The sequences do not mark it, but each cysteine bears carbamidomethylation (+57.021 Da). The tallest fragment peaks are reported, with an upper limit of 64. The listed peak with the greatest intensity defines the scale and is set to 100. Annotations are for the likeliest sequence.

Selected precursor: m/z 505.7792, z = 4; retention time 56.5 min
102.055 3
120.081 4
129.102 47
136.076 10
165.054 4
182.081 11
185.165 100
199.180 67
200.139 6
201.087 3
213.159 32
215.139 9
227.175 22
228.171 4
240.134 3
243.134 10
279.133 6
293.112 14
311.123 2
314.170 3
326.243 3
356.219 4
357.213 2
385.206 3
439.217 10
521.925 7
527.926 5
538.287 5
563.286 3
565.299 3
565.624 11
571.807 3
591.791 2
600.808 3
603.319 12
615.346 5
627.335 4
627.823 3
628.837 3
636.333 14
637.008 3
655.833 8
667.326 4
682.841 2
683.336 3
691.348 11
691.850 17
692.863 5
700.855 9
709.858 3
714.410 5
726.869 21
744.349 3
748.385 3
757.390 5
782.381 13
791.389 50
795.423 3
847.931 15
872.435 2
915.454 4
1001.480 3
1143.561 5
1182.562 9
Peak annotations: [(182.081, "y1+ +Y"), (311.123, "y2+ +E"), (439.217, "y3+ +K"), (538.287, "y4+ +V"), (667.326, "y5+ +E"), (795.423, "y6+ +K"), (1182.562, "y10+"), (655.833, "y11++ +K"), (691.348, "y12++ +A"), (726.869, "y13++ +A"), (791.389, "y14++ +E"), (527.926, "y14+++"), (847.931, "y15++ +I"), (565.624, "y15+++"), (603.319, "y16+++ +L"), (213.159, "b2+ +LV"), (326.243, "b3+ +L"), (293.112, "y2-H2O+"), (682.841, "y12-NH3++"), (782.381, "y14-H2O++"), (185.165, "a2+"), (199.180, "int(LI-CO)"), (200.139, "int(AK)"), (201.087, "int(EA)"), (215.139, "int(IE-CO)"), (227.175, "int(LI)"), (228.171, "int(VK)"), (243.134, "int(IE)"), (314.170, "int(IEA)"), (356.219, "int(LIE)"), (357.213, "int(KEV)"), (385.206, "int(IEAA)"), (102.055, "Imm-E"), (136.076, "Imm-Y"), (691.850, "y12++ iso1")]
Top hit: LVLIEAAKSGNEKEVKEY
Probability: 99%
Chemical formula: C90H150N22O30; Calculated monoisotopic mass: 2019.0888 Da; Precursor error: -0.6 ppm; Share of listed intensity explained: 75%; From protein: Catenin alpha-2 (CTNNA2, P26232); Position in protein: 400-417; Protein's organism: Homo sapiens; Residues the ladder does not order: L1-V2, S9-E12

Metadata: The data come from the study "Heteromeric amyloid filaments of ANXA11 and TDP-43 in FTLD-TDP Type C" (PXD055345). Species: Homo sapiens. The sample: material: prefrontal cortex, sarkosyl-insoluble filament extract; clinical group: FTLD-TDP type C; extract: sarkosyl-insoluble, chymotrypsin digest; fraction: 3. The proteins were cleaved with chymotrypsin. Tandem mass spectra were obtained on Q Exactive Plus by means of HCD fragmentation.